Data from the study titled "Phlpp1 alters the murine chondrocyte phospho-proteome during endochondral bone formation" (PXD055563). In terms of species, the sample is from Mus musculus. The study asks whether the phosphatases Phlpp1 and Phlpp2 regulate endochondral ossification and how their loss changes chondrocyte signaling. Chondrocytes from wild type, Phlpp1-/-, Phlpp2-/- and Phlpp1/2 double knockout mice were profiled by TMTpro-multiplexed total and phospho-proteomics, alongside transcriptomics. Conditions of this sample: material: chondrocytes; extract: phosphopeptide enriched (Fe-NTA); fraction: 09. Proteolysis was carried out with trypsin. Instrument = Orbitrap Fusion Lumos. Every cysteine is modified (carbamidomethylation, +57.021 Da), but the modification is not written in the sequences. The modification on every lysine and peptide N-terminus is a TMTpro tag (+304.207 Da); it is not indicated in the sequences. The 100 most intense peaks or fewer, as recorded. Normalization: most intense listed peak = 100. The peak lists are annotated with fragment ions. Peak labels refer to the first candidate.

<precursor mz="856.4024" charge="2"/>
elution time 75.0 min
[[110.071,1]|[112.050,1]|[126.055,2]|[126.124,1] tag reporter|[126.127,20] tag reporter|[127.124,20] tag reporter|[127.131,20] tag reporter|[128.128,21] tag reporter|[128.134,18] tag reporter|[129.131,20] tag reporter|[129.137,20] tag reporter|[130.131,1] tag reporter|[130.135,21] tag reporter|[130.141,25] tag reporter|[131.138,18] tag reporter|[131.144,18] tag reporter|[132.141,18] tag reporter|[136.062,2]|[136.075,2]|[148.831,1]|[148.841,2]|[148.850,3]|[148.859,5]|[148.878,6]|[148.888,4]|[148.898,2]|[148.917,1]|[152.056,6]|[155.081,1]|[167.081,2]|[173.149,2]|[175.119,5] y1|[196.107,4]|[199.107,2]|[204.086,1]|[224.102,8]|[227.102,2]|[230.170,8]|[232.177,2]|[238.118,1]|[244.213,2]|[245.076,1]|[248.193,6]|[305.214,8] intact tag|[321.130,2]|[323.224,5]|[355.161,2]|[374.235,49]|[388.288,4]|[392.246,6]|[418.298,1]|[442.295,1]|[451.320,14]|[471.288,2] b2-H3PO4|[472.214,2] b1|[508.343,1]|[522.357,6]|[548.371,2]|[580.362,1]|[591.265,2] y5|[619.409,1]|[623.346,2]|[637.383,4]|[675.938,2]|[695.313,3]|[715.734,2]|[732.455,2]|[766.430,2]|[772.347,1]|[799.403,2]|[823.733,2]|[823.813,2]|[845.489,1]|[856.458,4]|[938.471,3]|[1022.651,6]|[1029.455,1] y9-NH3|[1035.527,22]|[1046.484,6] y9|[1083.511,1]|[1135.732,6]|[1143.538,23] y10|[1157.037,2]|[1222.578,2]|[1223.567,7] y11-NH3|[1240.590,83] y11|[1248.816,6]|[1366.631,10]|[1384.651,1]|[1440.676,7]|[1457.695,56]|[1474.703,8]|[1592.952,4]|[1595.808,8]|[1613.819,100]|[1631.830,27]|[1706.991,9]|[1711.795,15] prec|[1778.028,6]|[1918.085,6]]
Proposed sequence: S(ph)PPPMNLGMNNR (prob. 99%)
Modifications: phosphorylation on S1
Formula: C62[13C]7H116N19[15N]2O23PS2
Precursor mass error: -0.3 ppm
Matched intensity: 45%
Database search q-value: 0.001
Protein match: Myocyte-specific enhancer factor 2C (Mef2c, Q8CFN5)
Protein positions: 240-251
Observed mass: 1710.790 Da
Residues whose order the peaks leave open: P4-L7, G8-N11